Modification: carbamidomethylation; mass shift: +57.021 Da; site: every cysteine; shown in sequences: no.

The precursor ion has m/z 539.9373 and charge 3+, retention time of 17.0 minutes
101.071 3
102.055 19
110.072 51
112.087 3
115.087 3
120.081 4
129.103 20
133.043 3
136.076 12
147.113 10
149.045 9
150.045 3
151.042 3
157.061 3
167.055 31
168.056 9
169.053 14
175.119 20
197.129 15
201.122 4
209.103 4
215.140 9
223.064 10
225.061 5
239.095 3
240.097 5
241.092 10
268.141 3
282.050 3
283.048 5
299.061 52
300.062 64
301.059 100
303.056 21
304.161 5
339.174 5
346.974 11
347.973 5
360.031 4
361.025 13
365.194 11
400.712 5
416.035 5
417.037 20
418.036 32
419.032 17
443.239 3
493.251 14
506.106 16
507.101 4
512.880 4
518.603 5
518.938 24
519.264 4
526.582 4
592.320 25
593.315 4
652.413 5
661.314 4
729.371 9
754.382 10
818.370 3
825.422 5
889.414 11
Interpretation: RM[+15.9949]QGSLEAHVNGFR (good, 90%)
PTMs: oxidation on M2
Molecular formula: C67H108N24O21S
Calculated mass: 1616.7842 Da
Error: +3.7 ppm
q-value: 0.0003
Source protein: FACT complex subunit SPT16 (SUPT16H, Q9Y5B9)
Protein positions: 675-688
Measured neutral mass: 1616.790 Da
Order taken from the database: R1-E7, N11-F13
What each peak is:
immonium Q: 101.071
immonium E: 102.055
immonium H: 110.072
immonium R-NH3: 112.087
immonium F: 120.081
y1: 175.119
y6 2+: 365.194
y7 2+: 400.712
y4: 493.251
precursor-CH4SO 3+: 518.603
y5: 592.320
y6: 729.371
b7-CH4SO: 754.382
b7: 818.370
b8-CH4SO: 825.422
b8: 889.414

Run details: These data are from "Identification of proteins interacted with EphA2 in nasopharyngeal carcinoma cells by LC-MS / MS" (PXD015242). Derived from Homo sapiens. Sample conditions: strain: 5-8F nasopharyngeal carcinoma cell line; material: cell lysate; health: nasopharyngeal carcinoma; extract: anti-EphA2 co-immunoprecipitate, SDS-PAGE in-gel tryptic digest. The enzyme used for digestion was trypsin. The measurements used Q Exactive as the mass spectrometer and HCD for fragmentation.